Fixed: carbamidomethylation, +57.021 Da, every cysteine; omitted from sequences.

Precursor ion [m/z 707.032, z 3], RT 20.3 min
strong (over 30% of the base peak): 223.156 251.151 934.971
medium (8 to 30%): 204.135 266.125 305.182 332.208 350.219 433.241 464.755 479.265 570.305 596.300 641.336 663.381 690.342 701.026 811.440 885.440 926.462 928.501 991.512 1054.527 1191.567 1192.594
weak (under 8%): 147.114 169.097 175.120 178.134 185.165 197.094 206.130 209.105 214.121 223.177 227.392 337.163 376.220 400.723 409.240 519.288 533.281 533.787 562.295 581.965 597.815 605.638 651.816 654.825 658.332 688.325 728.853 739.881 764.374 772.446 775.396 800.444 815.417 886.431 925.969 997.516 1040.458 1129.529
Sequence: HLVEIAHQHGADAVAHGATGK
Posterior probability: 99%
Theoretical neutral mass: 2118.0719 Da | Explained intensity: 88% | Backbone bonds with an ion: 20 of 20 | From protein: Argininosuccinate synthase (argG, A1AZB7) | Protein's organism: Paracoccus denitrificans
Assigned peaks: 147.114 y1, 204.135 y2, 209.105 int AH, 223.156 a2, 251.151 b2, 266.125 int HQ, 305.182 y3, 332.208 b3-18, 337.163 int AHQ, 350.219 b3, 376.220 y4, 400.723 b7^2, 433.241 y5, 464.755 b8^2, 479.265 b4, 533.281 b9^2, 533.787 b9^2 isotope, 570.305 y6, 596.300 y13^2, 641.336 y7, 651.816 y14-17^2, 654.825 b12^2, 663.381 b6, 690.342 b13^2, 701.026 p-18^3, 728.853 y15^2, 739.881 b14^2, 764.374 y16^2, 772.446 a7, 775.396 b15^2, 800.444 b7, 811.440 y9, 885.440 y18^2, 925.969 y19-18^2, 926.462 y10, 928.501 b8, 934.971 y19^2, 991.512 y20^2, 997.516 y11, 1054.527 y12, 1191.567 y13

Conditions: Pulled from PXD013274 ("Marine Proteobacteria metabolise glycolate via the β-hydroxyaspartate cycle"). The analysed material came from Paracoccus denitrificans PD1222. The sample: strain: PD1222; material: cells; time: mid-exponential phase; extract: SDS lysate, tryptic peptides (SP3). enzyme=trypsin. Instrument = Q Exactive.